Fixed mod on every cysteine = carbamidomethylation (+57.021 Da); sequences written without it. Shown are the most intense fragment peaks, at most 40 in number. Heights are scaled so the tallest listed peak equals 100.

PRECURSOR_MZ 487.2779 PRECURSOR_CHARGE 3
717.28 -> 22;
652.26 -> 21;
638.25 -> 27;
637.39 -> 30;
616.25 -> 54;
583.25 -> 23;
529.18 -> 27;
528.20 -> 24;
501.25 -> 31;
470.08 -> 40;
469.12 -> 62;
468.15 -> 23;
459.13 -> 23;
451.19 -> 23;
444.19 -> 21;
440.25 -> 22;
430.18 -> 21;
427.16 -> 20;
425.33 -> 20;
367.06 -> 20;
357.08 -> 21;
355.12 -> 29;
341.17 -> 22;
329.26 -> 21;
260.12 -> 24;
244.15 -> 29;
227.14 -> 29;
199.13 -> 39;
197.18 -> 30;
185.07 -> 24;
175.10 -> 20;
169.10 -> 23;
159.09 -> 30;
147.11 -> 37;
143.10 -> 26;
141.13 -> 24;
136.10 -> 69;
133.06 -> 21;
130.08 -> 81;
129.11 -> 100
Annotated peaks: y1+ +K = 147.11, y2+ +I = 260.12, y4+ +GL = 430.18, y5+ +A = 501.25, y6+ +N[+0.9840] = 616.25, y7+ +T = 717.28, b3+ +KIL = 355.12, b4+ +I = 468.15, b5+ +D = 583.25, b4-NH3+ = 451.19, a4+ = 440.25
Putative peptide: KILIDCTN[+0.9840]AGLIK
P(correct): 99%
Molecular formula: C64H114N16O20S | Error: +0.2 ppm | Intensity explained: 25% | Backbone bonds with an ion: 9 of 12 | Stretches of unproven order: K1-L3, G10-L11

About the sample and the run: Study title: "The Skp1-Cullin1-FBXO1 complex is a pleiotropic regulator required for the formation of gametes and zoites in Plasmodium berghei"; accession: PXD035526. Sample source (organism): Plasmodium berghei anka. Sample conditions: strain: ANKA; extract: anti-HA co-immunoprecipitation. Low-resolution MS/MS; allow 0.5 m/z on fragment masses.